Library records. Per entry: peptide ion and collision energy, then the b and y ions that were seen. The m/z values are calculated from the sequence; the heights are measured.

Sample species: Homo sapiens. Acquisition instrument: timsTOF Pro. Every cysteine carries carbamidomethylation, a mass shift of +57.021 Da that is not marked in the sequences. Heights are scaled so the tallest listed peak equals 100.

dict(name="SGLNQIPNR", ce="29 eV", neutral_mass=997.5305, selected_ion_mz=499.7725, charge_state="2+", masses=[372.188, 386.215, 499.299, 500.246, 613.330, 627.357, 741.400, 854.484, 911.506], heights=[32, 65, 100, 79, 48, 28, 32, 49, 24], label=["b_4+", "y_3+", "y_4+", "b_5+", "b_6+", "y_5+", "y_6+", "y_7+", "y_8+"])

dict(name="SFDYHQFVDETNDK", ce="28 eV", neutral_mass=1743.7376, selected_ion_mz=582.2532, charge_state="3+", masses=[235.108, 350.135, 376.183, 463.196, 477.230, 548.251, 570.243, 606.273, 616.781, 698.312, 721.300, 755.826, 778.315, 820.368, 829.360, 925.384, 967.437, 1095.495], heights=[60, 56, 23, 65, 69, 60, 88, 44, 100, 59, 34, 62, 66, 52, 80, 54, 24, 81], label=["b_2+", "b_3+", "y_3+", "b_7++", "y_4+", "y_9++", "b_9++", "y_5+", "y_10++", "y_11++", "y_6+", "y_12++", "b_6+", "y_7+", "y_13++", "b_7+", "y_8+", "y_9+"])

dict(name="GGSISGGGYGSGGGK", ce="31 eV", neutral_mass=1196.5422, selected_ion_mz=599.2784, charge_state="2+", masses=[261.156, 402.198, 405.209, 462.231, 573.263, 625.294, 682.315, 736.326, 739.337, 796.358, 883.390, 994.422, 996.474], heights=[16, 18, 42, 39, 7, 11, 29, 18, 17, 63, 100, 11, 19], label=["y_3+", "b_5+", "y_5+", "y_6+", "b_8+", "y_7+", "y_8+", "b_9+", "y_9+", "y_10+", "y_11+", "b_13+", "y_12+"])

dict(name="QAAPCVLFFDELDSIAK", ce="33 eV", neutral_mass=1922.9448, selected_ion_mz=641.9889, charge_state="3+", masses=[418.266, 519.261, 528.224, 533.293, 627.292, 646.377, 740.376, 775.420, 890.447, 1037.515, 1184.583], heights=[39, 54, 63, 49, 65, 34, 100, 52, 43, 26, 30], label=["y_4+", "y_9++", "b_5+", "y_5+", "b_6+", "y_6+", "b_7+", "y_7+", "y_8+", "y_9+", "y_10+"])

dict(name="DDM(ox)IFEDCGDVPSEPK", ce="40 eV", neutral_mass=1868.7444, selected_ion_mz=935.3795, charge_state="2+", masses=[244.166, 378.097, 491.181, 557.293, 638.249, 656.361, 767.292, 771.388, 828.410, 882.319, 988.440, 1042.349, 1103.467, 1214.398, 1232.510, 1313.466, 1379.578, 1492.662], heights=[38, 100, 48, 66, 42, 72, 33, 35, 15, 25, 27, 6, 40, 5, 35, 30, 36, 42], label=["y_2+", "b_3+", "b_4+", "y_5+", "b_5+", "y_6+", "b_6+", "y_7+", "y_8+", "b_7+", "y_9+", "b_8+", "y_10+", "b_10+", "y_11+", "b_11+", "y_12+", "y_13+"])

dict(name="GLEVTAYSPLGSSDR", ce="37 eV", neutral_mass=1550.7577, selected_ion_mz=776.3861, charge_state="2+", masses=[290.146, 300.155, 377.178, 399.224, 464.210, 500.271, 521.231, 571.309, 634.315, 731.368, 734.372, 818.400, 821.404, 918.457, 981.464, 1031.541, 1052.501, 1153.548, 1252.617, 1381.659], heights=[16, 28, 13, 19, 11, 14, 19, 32, 15, 100, 13, 70, 21, 9, 54, 31, 45, 32, 9, 10], label=["y_2+", "b_3+", "y_3+", "b_4+", "y_4+", "b_5+", "y_5+", "b_6+", "y_6+", "y_7+", "b_7+", "y_8+", "b_8+", "b_9+", "y_9+", "b_10+", "y_10+", "y_11+", "y_12+", "y_13+"])

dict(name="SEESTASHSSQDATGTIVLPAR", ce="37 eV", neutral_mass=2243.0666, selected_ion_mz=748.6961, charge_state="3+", masses=[343.209, 346.124, 385.250, 433.157, 456.293, 555.361, 659.263, 668.445, 692.273, 709.787, 769.493, 820.424, 826.515, 829.332, 906.466, 927.562, 949.982, 998.599, 1003.396, 1246.482, 1328.717], heights=[50, 42, 70, 59, 76, 100, 14, 85, 38, 26, 26, 59, 54, 38, 48, 32, 61, 25, 29, 33, 26], label=["y_3+", "b_3+", "y_7++", "b_4+", "y_4+", "y_5+", "b_13++", "y_6+", "b_7+", "b_14++", "y_7+", "y_16++", "y_8+", "b_8+", "y_18++", "y_9+", "y_19++", "y_10+", "b_10+", "b_12+", "y_13+"])

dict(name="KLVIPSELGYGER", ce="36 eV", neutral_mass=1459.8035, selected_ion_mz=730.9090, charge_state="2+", masses=[341.255, 454.339, 694.352, 910.427, 1007.479, 1120.563, 1219.632, 1332.716], heights=[76, 43, 100, 47, 74, 62, 63, 20], label=["b_3+", "b_4+", "y_6+", "y_8+", "y_9+", "y_10+", "y_11+", "y_12+"])

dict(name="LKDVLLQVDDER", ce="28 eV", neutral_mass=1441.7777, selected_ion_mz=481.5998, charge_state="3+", masses=[304.162, 357.213, 419.188, 456.282, 534.215, 569.366, 633.284, 682.450, 761.342, 810.508, 874.427, 987.511], heights=[96, 43, 53, 34, 100, 99, 71, 32, 26, 16, 38, 34], label=["y_2+", "b_3+", "y_3+", "b_4+", "y_4+", "b_5+", "y_5+", "b_6+", "y_6+", "b_7+", "y_7+", "y_8+"])